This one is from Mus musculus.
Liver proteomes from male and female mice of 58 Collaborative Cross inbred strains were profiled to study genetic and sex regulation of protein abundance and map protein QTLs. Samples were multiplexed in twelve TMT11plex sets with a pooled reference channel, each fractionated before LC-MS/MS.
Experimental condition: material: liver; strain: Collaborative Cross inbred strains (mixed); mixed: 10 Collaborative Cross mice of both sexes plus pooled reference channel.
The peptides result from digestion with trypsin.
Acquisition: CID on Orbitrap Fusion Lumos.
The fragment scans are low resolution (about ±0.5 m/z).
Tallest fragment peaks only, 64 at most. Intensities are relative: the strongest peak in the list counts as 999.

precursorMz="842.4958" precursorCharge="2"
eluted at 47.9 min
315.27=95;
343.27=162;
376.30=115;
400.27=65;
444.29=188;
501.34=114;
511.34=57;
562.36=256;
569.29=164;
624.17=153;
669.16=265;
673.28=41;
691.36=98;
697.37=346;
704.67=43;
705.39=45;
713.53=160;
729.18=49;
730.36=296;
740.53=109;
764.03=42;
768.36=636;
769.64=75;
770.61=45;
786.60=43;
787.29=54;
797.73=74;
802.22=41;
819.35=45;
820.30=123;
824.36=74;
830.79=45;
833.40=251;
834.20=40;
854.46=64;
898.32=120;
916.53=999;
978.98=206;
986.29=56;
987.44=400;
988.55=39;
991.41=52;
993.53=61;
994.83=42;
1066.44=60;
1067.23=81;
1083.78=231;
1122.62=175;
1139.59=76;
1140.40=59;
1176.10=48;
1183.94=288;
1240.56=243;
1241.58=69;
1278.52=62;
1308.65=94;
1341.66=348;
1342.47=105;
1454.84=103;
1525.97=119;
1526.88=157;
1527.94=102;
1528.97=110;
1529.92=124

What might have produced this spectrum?
[TMT6plex]-LTGPVAPQEWK[TMT6plex]
Match confidence: 99%

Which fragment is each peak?
y1 376.30, y2 562.36, y3 691.36, y4 819.35, y5 916.53, y6 987.44, y9 1240.56, y10 1341.66, b1 343.27, b2 444.29, b3 501.34, b5 697.37, b6 768.36, b8 993.53, b9 1122.62, b10 1308.65, y3-H2O 673.28, a1 315.27, p-H2O^2 833.40, y6 13C 988.55, y9 13C 1241.58, y10 13C 1342.47